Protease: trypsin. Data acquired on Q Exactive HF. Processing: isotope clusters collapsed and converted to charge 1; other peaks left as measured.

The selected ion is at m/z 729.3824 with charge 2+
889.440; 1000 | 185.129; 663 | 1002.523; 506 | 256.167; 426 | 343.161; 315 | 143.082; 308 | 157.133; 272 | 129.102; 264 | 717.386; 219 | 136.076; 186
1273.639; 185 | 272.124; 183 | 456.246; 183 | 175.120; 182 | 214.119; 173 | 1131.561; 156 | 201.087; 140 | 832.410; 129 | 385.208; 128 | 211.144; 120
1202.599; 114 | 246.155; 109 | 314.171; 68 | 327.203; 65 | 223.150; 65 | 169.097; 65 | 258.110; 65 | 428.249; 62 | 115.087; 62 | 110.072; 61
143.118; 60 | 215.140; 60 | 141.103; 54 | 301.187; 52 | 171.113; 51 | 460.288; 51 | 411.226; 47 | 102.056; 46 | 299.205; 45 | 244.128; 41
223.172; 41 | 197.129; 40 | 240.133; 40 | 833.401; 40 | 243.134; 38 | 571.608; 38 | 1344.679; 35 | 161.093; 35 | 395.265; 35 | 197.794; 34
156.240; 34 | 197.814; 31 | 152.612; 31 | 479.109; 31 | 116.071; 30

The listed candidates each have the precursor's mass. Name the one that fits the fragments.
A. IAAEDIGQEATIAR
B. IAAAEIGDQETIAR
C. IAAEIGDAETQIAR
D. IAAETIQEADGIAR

B, peptide IAAAEIGDQETIAR.

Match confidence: 0.99
Assignments: 175.120 = y1, 246.155 = y2, 460.288 = y4, 717.386 = y6, 832.410 = y7, 889.440 = y8, 1002.523 = y9, 1131.561 = y10, 1202.599 = y11, 1273.639 = y12, 1344.679 = y13, 185.129 = b2, 256.167 = b3, 327.203 = b4, 456.246 = b5, 157.133 = a2, 299.205 = a4, 428.249 = a5, 115.087 = AA-CO internal, 143.082 = AA internal, 143.118 = IG-CO internal, 171.113 = IG internal, 197.129 = TI-H2O internal, 201.087 = AE internal, 214.119 = AAA internal, 215.140 = TI internal, 243.134 = EI internal, 258.110 = QE internal, 272.124 = AAE internal, 314.171 = AEI internal, 343.161 = AAAE internal, 385.208 = AAEI internal, 102.056 = imm(E)